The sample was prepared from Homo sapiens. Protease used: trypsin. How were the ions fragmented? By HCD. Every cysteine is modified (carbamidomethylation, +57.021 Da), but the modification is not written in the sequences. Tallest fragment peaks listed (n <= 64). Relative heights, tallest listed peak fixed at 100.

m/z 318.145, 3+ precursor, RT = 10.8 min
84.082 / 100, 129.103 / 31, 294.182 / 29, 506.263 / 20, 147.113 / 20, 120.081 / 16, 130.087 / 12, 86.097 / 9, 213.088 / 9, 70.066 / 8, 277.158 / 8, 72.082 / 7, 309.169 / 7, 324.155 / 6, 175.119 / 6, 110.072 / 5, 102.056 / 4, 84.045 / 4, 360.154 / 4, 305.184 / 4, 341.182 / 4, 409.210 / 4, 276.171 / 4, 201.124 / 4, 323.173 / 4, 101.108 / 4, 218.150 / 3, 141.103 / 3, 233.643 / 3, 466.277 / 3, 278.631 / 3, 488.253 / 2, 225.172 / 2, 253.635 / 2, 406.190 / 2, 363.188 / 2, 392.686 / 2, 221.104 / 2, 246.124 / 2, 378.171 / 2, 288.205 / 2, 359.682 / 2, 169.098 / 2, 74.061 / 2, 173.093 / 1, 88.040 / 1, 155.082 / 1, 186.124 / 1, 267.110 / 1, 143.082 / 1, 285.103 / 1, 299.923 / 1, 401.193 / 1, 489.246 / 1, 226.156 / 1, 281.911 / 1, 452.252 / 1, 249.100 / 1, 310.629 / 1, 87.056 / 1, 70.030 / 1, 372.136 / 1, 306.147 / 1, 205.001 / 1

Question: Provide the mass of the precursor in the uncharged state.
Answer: Applying (m/z − 1.00728) × 3 yields 951.413 Da.

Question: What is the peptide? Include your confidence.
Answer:
1. SM(ox)HEFSAK 99%

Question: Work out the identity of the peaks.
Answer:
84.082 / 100 [Imm-K-NH3], 129.103 / 31 [y1-H2O], 294.182 / 29 [unassigned], 506.263 / 20 [unassigned], 147.113 / 20 [y1], 120.081 / 16 [Imm-F], 130.087 / 12 [y1-NH3], 86.097 / 9 [unassigned], 213.088 / 9 [unassigned], 70.066 / 8 [unassigned], 277.158 / 8 [unassigned], 72.082 / 7 [unassigned], 309.169 / 7 [unassigned], 324.155 / 6 [unassigned], 175.119 / 6 [unassigned], 110.072 / 5 [Imm-H], 102.056 / 4 [Imm-E], 84.045 / 4 [Imm-E-H2O], 360.154 / 4 [unassigned], 305.184 / 4 [y3], 341.182 / 4 [unassigned], 409.210 / 4 [unassigned], 276.171 / 4 [unassigned], 201.124 / 4 [y2-NH3], 323.173 / 4 [unassigned], 101.108 / 4 [Imm-K], 218.150 / 3 [y2], 141.103 / 3 [unassigned], 233.643 / 3 [unassigned], 466.277 / 3 [unassigned], 278.631 / 3 [unassigned], 488.253 / 2 [unassigned], 225.172 / 2 [unassigned], 253.635 / 2 [unassigned], 406.190 / 2 [unassigned], 363.188 / 2 [unassigned], 392.686 / 2 [unassigned], 221.104 / 2 [unassigned], 246.124 / 2 [unassigned], 378.171 / 2 [unassigned], 288.205 / 2 [unassigned], 359.682 / 2 [y6 2+], 169.098 / 2 [unassigned], 74.061 / 2 [y1 2+], 173.093 / 1 [unassigned], 88.040 / 1 [unassigned], 155.082 / 1 [unassigned], 186.124 / 1 [unassigned], 267.110 / 1 [unassigned], 143.082 / 1 [unassigned], 285.103 / 1 [unassigned], 299.923 / 1 [unassigned], 401.193 / 1 [unassigned], 489.246 / 1 [unassigned], 226.156 / 1 [unassigned], 281.911 / 1 [unassigned], 452.252 / 1 [y4], 249.100 / 1 [unassigned], 310.629 / 1 [unassigned], 87.056 / 1 [unassigned], 70.030 / 1 [unassigned], 372.136 / 1 [b3], 306.147 / 1 [unassigned], 205.001 / 1 [unassigned]

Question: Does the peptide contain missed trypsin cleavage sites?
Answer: Count: 0.